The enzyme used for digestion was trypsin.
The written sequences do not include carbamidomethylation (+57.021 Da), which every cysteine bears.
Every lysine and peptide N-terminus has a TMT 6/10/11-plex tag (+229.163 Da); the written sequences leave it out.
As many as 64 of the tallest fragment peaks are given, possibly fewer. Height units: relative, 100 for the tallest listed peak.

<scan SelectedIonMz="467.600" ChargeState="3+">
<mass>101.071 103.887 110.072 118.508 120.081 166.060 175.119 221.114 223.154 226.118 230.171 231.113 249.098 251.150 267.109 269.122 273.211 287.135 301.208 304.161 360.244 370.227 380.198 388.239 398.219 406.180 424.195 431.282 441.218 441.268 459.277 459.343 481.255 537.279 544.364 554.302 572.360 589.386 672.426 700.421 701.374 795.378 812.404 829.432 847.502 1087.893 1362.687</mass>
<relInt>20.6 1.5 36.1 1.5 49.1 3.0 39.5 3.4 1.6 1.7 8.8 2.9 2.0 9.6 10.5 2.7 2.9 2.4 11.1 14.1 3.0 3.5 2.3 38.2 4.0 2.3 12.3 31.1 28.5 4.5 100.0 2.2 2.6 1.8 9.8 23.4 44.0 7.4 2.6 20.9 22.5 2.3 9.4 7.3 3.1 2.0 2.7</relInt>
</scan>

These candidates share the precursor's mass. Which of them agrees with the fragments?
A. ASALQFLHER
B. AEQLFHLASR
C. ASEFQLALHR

ASALQFLHER (A).

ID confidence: confident, 99%
Annotated peaks: y_1 = 175.119, y_2 = 304.161, y_3 = 441.218, y_3 2+ = 221.114, y_4 = 554.302, y_5 = 701.374, y_6 = 829.432, b_1 = 301.208, b_2 = 388.239, b_3 = 459.277, b_4 = 572.360, b_5 = 700.421, y_2-NH3 = 287.135, y_3-NH3 = 424.195, y_4-NH3 = 537.279, y_6-NH3 = 812.404, b_2-H2O = 370.227, b_3-H2O = 441.268, a_1 = 273.211, a_2 = 360.244, a_3 = 431.282, a_4 = 544.364, a_5 = 672.426, int. LH-CO = 223.154, int. HE-H2O = 249.098, int. LH = 251.150, int. HE = 267.109, int. FLH = 398.219, imm. Q = 101.071, imm. H = 110.072, imm. F = 120.081, tag ion = 230.171